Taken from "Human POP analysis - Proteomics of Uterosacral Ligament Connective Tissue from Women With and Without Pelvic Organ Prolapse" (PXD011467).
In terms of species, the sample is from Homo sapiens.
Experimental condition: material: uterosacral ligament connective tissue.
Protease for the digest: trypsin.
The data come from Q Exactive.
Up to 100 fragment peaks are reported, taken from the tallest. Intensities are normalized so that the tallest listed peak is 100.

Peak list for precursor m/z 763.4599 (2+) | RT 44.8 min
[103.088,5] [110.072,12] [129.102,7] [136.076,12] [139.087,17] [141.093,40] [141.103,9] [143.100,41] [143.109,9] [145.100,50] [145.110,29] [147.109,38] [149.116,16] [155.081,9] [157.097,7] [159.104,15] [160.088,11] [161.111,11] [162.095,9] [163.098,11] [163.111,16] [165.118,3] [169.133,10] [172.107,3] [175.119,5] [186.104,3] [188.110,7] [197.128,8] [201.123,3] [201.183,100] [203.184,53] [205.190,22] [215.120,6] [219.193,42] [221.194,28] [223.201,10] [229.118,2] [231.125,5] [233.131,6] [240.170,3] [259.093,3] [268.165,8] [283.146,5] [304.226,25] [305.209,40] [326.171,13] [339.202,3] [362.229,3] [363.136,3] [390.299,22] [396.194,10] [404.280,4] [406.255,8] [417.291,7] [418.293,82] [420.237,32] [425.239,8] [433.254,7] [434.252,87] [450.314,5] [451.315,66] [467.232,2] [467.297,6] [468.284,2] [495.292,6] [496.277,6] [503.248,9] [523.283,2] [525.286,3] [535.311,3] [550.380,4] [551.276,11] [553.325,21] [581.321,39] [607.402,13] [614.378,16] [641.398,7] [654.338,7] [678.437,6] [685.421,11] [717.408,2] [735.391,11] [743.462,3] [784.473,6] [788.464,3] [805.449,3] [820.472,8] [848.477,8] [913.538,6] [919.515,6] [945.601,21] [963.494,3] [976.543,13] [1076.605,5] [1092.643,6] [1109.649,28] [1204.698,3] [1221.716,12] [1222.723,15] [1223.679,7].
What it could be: {"(itraq8)-EFPGLAGVK(itraq8)": "high, 99%"}
Modifications: an iTRAQ 8-plex tag on the N-terminus and an iTRAQ 8-plex tag on K9 | Chemical formula: C57[13C]14H116N16[15N]2O18 | Calculated mass: 1524.9125 Da | Error: -4.8 ppm | Intensity explained: 24% | Bond coverage: 7 of 8 | Taxon: Homo sapiens | Observed mass: 1524.905 Da | Residues the ladder does not order: P3-G4
Explained peaks: 268.165 -> internal PGL | 305.209 -> whole tag | 339.202 -> internal PGLA | 406.255 -> a1+ | 434.252 -> b1+ | 451.315 -> y1+ | 495.292 -> internal PGLAGV | 550.380 -> y2+ | 553.325 -> a2+ | 581.321 -> b2+ | 607.402 -> y3+ | 678.437 -> y4+ | 735.391 -> b4+ | 848.477 -> b5+ | 919.515 -> b6+ | 945.601 -> y7+ | 976.543 -> b7+